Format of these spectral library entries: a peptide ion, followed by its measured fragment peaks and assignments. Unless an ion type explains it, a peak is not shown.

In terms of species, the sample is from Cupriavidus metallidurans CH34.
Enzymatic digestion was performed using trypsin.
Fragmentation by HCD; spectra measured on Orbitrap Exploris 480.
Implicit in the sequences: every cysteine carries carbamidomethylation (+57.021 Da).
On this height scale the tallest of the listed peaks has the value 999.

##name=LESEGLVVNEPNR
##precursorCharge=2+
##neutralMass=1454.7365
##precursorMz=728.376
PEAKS
171.113 66 [GL internal] / 175.118 289 [y1] / 187.071 83 [EG internal] / 189.087 98 [ES-CO internal] / 199.071 181 [ES-H2O internal] / 215.139 719 [a2]
217.081 270 [ES internal] / 243.134 716 [b2] / 270.183 87 [GLV internal] / 274.103 400 [SEG internal] / 300.155 78 [EGL internal] / 312.157 81 [b3-H2O]
330.168 118 [b3] / 369.183 368 [y3-NH3] / 386.215 574 [y3] / 441.199 68 [b4-H2O] / 498.222 113 [b5-H2O] / 515.258 184 [y4]
612.279 92 [y5-NH3] / 710.357 72 [y6-H2O] / 940.524 328 [y8] / 997.540 915 [y9] / 1126.585 250 [y10] / 1196.595 65 [y11-NH3]
1213.617 999 [y11] / 1342.646 86 [y12]
Confidence: confident, 99%

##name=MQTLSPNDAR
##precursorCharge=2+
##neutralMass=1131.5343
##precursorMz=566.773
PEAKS
158.092 63 [y1-NH3] / 175.118 275 [y1] / 184.108 42 [PN-CO internal] / 187.144 72 [TL-CO internal] / 201.123 40 [LS internal] / 212.103 147 [PN internal]
215.140 69 [TL internal] / 230.114 52 [QT internal] / 243.080 186 [b2-NH3] / 246.156 681 [y2] / 260.106 445 [b2] / 286.643 64 [y5++]
327.131 46 [PND internal] / 343.144 148 [b3-H2O] / 361.153 188 [b3] / 492.251 55 [y9-H2O++] / 555.252 84 [y5-NH3] / 572.278 437 [y5]
642.285 77 [y6-NH3] / 659.310 600 [y6] / 772.394 405 [y7] / 855.424 41 [y8-H2O] / 856.417 48 [y8-NH3] / 873.441 999 [y8]
984.475 93 [y9-NH3] / 1001.501 66 [y9]
Confidence: confident, 99%

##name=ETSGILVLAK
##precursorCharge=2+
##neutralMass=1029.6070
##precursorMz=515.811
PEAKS
129.102 611 [y1-H2O] / 130.086 289 [y1-NH3] / 147.113 632 [y1] / 201.124 182 [y2-NH3] / 203.102 380 [a2] / 213.087 329 [b2-H2O]
218.150 691 [y2] / 231.097 127 [b2] / 300.121 122 [b3-H2O] / 331.234 717 [y3] / 357.141 211 [b4-H2O] / 430.302 437 [y4]
470.223 176 [b5-H2O] / 543.385 999 [y5] / 713.486 347 [y7] / 800.522 339 [y8]
Confidence: confident, 99%

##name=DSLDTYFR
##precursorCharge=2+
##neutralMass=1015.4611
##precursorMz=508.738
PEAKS
120.081 695 [imm(F)] / 136.076 367 [imm(Y)] / 158.092 126 [y1-NH3] / 175.071 536 [a2] / 175.119 492 [y1] / 203.066 282 [b2]
305.160 164 [y2-NH3] / 322.187 169 [y2] / 485.250 160 [y3] / 586.298 738 [y4] / 683.314 179 [y5-H2O] / 701.324 999 [y5]
814.409 313 [y6]
Confidence: confident, 99%

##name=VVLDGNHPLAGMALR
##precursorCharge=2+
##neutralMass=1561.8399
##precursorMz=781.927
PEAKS
158.093 19 [y1-NH3] / 171.149 259 [a2] / 175.119 153 [y1] / 199.144 232 [b2] / 201.123 20 [LD-CO internal] / 224.114 17 [NH-CO internal]
229.120 21 [LD internal] / 252.109 19 [NH internal] / 288.204 24 [y2] / 309.129 45 [GNH internal] / 312.227 19 [b3] / 359.241 21 [y3]
400.180 19 [LDGN internal] / 414.743 44 [y8++] / 424.156 26 [DGNH internal] / 483.273 59 [y9++] / 540.290 21 [y10++] / 541.284 22 [PLAGMA internal]
547.302 84 [y5] / 560.294 29 [y11-NH3++] / 568.801 76 [y11++] / 598.323 27 [b6] / 617.801 25 [y12-NH3++] / 618.337 107 [y6]
626.313 48 [y12++] / 674.348 54 [y13-NH3++] / 682.856 123 [y13++] / 707.379 109 [a7] / 731.423 92 [y7] / 732.396 65 [y14++]
735.377 96 [b7] / 772.919 22 [precursor-H2O++] / 773.422 54 [precursor-NH3++] / 811.451 33 [y8-NH3] / 828.475 999 [y8] / 965.536 136 [y9]
1079.575 39 [y10] / 1119.579 29 [y11-NH3] / 1136.597 125 [y11] / 1234.603 30 [y12-NH3] / 1251.628 154 [y12] / 1347.694 24 [y13-NH3]
1364.715 123 [y13]
Confidence: confident, 99%